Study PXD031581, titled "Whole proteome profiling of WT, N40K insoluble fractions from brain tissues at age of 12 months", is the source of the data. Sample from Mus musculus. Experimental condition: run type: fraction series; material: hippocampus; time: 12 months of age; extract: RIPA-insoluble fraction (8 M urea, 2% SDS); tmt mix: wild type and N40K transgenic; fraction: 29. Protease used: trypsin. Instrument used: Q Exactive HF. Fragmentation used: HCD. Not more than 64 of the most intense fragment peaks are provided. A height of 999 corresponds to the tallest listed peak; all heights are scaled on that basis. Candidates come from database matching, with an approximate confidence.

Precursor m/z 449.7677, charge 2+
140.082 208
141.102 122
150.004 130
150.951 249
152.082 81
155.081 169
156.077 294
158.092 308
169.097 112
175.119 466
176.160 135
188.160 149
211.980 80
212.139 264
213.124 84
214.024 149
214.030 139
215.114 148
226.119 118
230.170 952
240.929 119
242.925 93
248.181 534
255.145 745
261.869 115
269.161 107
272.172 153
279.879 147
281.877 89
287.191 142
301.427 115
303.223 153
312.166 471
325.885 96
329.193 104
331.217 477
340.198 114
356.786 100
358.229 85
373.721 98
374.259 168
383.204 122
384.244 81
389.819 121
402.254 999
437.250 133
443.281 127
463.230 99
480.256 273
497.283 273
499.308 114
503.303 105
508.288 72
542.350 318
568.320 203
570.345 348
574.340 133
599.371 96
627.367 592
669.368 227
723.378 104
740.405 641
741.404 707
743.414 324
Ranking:
- (tmt)-TAPAGPR | secure, 99%
Formula: C36[13C]4H68N11[15N]O11 | Calculated monoisotopic mass: 897.5235 Da | Precursor error: -3.0 ppm | Matched intensity: 54% | Cleavages seen: 6 of 6 | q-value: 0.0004 | Protein's organism: Mus musculus | Stretches of unproven order: none
Ion assignments: 175.119 = y1+; 272.172 = y2+; 329.193 = y3+; 497.283 = y5+; 568.320 = y6+; 331.217 = b1+; 402.254 = b2+; 499.308 = b3+; 570.345 = b4+; 627.367 = b5+; 158.092 = y1-NH3+; 255.145 = y2-NH3+; 312.166 = y3-NH3+; 383.204 = y4-NH3+; 480.256 = y5-NH3+; 384.244 = b2-H2O+; 303.223 = a1+; 374.259 = a2+; 542.350 = a4+; 599.371 = a5+; 141.102 = internal AP-CO; 155.081 = internal GP; 169.097 = internal AP; 226.119 = internal PAG; 230.170 = whole tag